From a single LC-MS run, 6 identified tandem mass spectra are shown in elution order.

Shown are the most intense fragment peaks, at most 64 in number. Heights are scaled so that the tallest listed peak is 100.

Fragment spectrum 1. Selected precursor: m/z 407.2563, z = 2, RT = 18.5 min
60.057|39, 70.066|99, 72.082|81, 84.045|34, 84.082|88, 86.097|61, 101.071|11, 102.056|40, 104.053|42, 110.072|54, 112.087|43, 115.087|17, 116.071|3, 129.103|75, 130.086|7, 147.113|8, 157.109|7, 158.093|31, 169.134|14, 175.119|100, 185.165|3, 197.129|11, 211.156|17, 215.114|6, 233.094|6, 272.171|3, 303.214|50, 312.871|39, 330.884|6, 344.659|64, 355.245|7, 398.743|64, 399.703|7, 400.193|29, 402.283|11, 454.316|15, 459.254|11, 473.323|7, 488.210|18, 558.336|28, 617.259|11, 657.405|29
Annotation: imm V 72.082 | imm Q-NH3 84.045 | imm Q 101.071 | imm R-NH3 112.087 | y1-H2O 157.109 | y1-NH3 158.093 | y1 175.119 | y2-NH3 215.114 | b3 355.245 | precursor-NH3++ 398.743 | b4 454.316 | y5 558.336 | y6 657.405
Putative peptide: RVVVQGR (confidence 99%)
Modifications: none
Molecular formula: C34H64N14O9
Share of listed intensity explained: 35%
Bonds covered: 5 of 6
Precursor neutral mass: 812.498 Da

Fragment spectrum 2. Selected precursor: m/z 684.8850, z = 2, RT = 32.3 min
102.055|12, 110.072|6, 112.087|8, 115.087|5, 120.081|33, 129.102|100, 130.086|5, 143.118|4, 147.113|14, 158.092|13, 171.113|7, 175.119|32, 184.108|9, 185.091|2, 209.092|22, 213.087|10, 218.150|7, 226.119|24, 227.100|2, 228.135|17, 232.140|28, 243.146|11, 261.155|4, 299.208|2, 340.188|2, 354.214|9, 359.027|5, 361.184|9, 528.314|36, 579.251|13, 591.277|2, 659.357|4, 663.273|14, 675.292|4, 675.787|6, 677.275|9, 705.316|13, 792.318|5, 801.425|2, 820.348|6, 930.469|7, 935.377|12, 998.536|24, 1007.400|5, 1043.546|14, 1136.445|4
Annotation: imm E 102.055 | y1-H2O 129.102 | y1-NH3 130.086 | y1 147.113 | b2-NH3 226.119 | b2 243.146 | y2 261.155 | PEI internal 340.188 | b3-NH3 354.214 | y5 528.314 | y6 659.357 | y9 998.536
Putative peptide: NKKPEIMPGLNK (confidence 99%)
Modifications: none
Molecular formula: C60H105N17O17S
Share of listed intensity explained: 42%
Bonds covered: 6 of 11
Precursor neutral mass: 1367.755 Da

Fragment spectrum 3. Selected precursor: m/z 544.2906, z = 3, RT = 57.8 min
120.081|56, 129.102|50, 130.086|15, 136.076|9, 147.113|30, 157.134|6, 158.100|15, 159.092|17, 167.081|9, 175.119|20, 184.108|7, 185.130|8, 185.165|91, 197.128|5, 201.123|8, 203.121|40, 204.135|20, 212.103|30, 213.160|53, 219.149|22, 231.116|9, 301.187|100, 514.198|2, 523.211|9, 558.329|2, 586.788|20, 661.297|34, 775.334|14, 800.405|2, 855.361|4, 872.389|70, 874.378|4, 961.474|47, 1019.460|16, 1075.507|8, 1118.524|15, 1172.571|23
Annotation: imm F 120.081 | y1-H2O 129.102 | y1-NH3 130.086 | imm Y 136.076 | y1 147.113 | PN-CO internal 184.108 | a2 185.165 | y2 204.135 | PN internal 212.103 | b2 213.160 | y3 301.187 | y10++ 586.788 | PYRED internal 661.297 | y8 961.474 | y9 1075.507 | y10 1172.571
Putative peptide: LVVFPNPYREDPGK (confidence 99%)
Modifications: none
Molecular formula: C76H115N19O21
Share of listed intensity explained: 67%
Bonds covered: 7 of 13
Precursor neutral mass: 1629.850 Da

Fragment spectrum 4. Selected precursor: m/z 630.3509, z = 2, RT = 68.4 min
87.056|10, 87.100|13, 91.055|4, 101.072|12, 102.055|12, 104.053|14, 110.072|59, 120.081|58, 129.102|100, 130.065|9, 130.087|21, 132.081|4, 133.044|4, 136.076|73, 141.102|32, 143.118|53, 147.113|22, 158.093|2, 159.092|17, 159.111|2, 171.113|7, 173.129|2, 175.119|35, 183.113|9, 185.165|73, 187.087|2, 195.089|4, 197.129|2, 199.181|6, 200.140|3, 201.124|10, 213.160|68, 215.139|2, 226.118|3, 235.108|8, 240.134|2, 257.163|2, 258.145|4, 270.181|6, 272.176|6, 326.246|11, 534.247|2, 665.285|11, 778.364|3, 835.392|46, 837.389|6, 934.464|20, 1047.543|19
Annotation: imm Q 101.072 | imm M 104.053 | imm C(cam) 133.044 | y1-NH3 158.093 | y1 175.119 | a2 185.165 | b2 213.160 | LVG internal 270.181 | b3 326.246 | y4 534.247 | y5 665.285 | y6 778.364 | y7 835.392 | y8 934.464 | y9 1047.543
Putative peptide: IVLVGLMC[+57.0215]AQR (confidence 99%)
Modifications: carbamidomethylation on C8
Molecular formula: C54H98N16O14S2
Share of listed intensity explained: 37%
Bonds covered: 7 of 10
Protein: non-specific serine/threonine protein kinase (At1g52540, A0A178W473)
Precursor neutral mass: 1258.687 Da

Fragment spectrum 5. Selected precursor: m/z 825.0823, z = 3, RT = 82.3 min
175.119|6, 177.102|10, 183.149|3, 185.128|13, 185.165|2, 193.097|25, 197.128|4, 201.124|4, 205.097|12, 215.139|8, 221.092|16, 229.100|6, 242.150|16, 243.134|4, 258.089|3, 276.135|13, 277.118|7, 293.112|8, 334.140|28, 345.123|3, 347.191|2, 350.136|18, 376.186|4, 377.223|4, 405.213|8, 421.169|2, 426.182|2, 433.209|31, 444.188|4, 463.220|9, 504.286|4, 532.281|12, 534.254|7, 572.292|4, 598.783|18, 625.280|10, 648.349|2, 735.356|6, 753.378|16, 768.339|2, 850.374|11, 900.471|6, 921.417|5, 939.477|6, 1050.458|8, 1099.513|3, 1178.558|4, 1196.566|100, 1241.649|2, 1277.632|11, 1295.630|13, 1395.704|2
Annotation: GF-CO internal 177.102 | b2 185.128 | GY-CO internal 193.097 | VP internal 197.128 | GF internal 205.097 | EI-CO internal 215.139 | GY internal 221.092 | b3 242.150 | EI internal 243.134 | PC[+57.0215] internal 258.089 | FE internal 277.118 | YE internal 293.112 | GFE internal 334.140 | PC[+57.0215]S internal 345.123 | y3 347.191 | GYE internal 350.136 | FEV internal 376.186 | b4 405.213 | VGFE internal 433.209 | VPC[+57.0215]S internal 444.188 | LGYE internal 463.220 | b5 534.254 | y10++ 598.783 | y5 625.280 | y6 753.378 | y8 939.477 | y9 1099.513 | y10-H2O 1178.558 | y10 1196.566 | y11 1295.630
Putative peptide: ALGYEIVGFEVVPC[+57.0215]SVKYDAEK (confidence 99%)
Modifications: carbamidomethylation on C14
Molecular formula: C113H173N25O35S
Share of listed intensity explained: 78%
Bonds covered: 11 of 21
Precursor neutral mass: 2472.225 Da

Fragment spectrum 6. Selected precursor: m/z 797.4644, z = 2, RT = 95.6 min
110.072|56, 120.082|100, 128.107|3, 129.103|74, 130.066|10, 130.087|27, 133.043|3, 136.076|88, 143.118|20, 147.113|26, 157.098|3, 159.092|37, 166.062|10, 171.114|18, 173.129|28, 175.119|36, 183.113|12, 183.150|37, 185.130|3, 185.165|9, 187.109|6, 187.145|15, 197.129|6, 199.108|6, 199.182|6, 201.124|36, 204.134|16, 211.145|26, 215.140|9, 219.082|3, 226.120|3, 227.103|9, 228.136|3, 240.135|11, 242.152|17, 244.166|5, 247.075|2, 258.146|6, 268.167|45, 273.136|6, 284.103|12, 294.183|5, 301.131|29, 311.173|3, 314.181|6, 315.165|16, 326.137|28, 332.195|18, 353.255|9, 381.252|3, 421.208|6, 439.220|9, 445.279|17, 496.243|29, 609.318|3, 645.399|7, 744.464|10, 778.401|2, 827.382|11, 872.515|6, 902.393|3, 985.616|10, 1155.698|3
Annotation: y1-H2O 129.103 | y1-NH3 130.087 | y1 147.113 | y2-NH3 187.109 | y2 204.134 | PLG internal 268.167 | y3-H2O 314.181 | y3-NH3 315.165 | b3 326.137 | y3 332.195 | PLGL internal 381.252 | b4-H2O 421.208 | b4 439.220 | y4 445.279 | b5 496.243 | b6 609.318 | y6 645.399 | y7 744.464 | y8 872.515 | y9 985.616 | y11 1155.698
Putative peptide: [+42.0106]-GEPLGLLQVTVIQGK (confidence 99%)
Modifications: acetylation on the N-terminus
Molecular formula: C72H124N18O22
Share of listed intensity explained: 34%
Bonds covered: 11 of 14
Precursor neutral mass: 1592.914 Da

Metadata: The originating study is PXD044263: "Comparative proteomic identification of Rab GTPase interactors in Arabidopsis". The sample was prepared from Arabidopsis thaliana. Recorded for this sample: strain: Col-0; material: roots; treatment: naphthyl acetic acid; dose: 5 µM; time: 3 days after treatment (17 days growth); medium: 0.3x Murashige and Skoog, 1% sucrose, liquid; extract: anti-GFP co-immunoprecipitation of crosslinked microsomes. Enzymatic digestion was performed using trypsin. MS instrument: Q Exactive.